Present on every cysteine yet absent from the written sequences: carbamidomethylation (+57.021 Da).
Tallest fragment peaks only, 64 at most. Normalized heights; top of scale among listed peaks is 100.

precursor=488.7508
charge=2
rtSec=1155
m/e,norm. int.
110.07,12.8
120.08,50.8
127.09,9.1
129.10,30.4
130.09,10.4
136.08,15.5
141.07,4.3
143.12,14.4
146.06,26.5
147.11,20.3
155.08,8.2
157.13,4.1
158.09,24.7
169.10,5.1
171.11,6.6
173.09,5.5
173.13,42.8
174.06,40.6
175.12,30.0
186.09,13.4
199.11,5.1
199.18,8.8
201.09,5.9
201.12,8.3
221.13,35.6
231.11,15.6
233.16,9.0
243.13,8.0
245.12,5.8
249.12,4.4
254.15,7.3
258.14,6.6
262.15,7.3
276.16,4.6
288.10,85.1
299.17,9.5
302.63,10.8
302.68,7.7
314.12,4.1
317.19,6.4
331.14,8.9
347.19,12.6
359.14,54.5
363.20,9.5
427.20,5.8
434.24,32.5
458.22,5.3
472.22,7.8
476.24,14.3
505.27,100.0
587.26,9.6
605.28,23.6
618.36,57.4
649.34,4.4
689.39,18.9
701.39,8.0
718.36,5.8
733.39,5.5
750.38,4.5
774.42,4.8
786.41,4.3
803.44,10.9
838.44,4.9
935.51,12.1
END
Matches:
1. (+42.01)-MNALAATSR | very high
Mods: acetylation on the N-terminus
Elemental formula: C39H69N13O14S
Monoisotopic mass: 975.4808 Da
Precursor error: +6.4 ppm
Matched intensity: 53%
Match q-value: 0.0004
Observed mass: 975.487 Da
Residues the ladder does not order: none
Matched peaks: 505.27 y5, 288.10 b2, 618.36 y6, 359.14 b3, 174.06 b1, 434.24 y4, 175.12 y1, 146.06 a1, 158.09 y1-17, 689.39 y7, 186.09 int. NA, 803.44 y8, 299.17 int. NAL, 363.20 y3, 331.14 a3, 155.08 int. AT-18, 472.22 b4, 262.15 y2, 245.12 y2-17, 173.09 int. AT, 786.41 y8-17

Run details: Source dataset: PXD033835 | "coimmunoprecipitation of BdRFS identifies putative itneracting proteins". The sample comes from Brachypodium distachyon. Co-IP eluates run briefly on 12.5% SDS-PAGE, excised as single band, reduced, alkylated, in-gel trypsin digested; nanoLC on C18 PepMap 25 cm, 30 min gradient; Q Exactive HF-X top-15 DDA with HCD. Sample details: material: leaf; health: healthy; extract: co-immunoprecipitation eluate, in-gel trypsin digest. The peptides result from digestion with trypsin. Fragmentation method: HCD.